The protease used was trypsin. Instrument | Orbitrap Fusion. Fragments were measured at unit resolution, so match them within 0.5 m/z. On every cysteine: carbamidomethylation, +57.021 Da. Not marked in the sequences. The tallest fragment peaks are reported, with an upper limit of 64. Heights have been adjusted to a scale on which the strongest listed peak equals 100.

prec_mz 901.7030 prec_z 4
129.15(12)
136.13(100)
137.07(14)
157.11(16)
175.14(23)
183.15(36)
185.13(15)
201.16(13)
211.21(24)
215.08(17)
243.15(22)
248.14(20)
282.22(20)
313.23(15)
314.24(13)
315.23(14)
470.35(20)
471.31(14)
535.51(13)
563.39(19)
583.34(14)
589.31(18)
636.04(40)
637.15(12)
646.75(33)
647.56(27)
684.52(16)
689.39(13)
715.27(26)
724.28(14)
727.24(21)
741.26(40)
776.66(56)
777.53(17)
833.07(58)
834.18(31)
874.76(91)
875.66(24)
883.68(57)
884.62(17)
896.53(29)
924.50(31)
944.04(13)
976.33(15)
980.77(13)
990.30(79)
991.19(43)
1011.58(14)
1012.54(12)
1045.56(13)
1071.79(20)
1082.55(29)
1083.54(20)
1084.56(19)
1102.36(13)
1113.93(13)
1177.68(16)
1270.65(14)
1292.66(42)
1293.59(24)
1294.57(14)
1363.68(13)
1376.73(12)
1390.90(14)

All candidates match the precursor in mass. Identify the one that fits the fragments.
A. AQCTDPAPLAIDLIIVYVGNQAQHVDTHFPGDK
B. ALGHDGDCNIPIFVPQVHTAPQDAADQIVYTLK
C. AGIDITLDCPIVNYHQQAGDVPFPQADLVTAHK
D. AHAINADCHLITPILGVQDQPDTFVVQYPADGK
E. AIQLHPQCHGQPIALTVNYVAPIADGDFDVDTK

AIQLHPQCHGQPIALTVNYVAPIADGDFDVDTK (E).

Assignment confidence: almost certain, 99%
Peak annotations: y(2) (248.14) | y(6) (724.28) | y(8) (896.53) | y(9) (1011.58) | y(10) (1082.55) | y(12) (1292.66) | y(12)^2 (646.75) | y(13) (1363.68) | b(2) (185.13) | b(3) (313.23) | b(5) (563.39) | b(5)^2 (282.22) | b(11) (1270.65) | b(11)^2 (636.04) | b(12)^2 (684.52) | b(13)^2 (741.26) | b(14)^2 (776.66) | b(15)^2 (833.07) | b(16)^2 (883.68) | b(18)^2 (990.30) | b(19)^2 (1071.79) | y(1)-H2O (129.15) | y(11)-H2O (1177.68) | b(16)-H2O^2 (874.76) | a(2) or b(3)^2 (157.11) | immonium Y (136.13) | y(10) 13C (1083.54) | y(12) 13C (1293.59)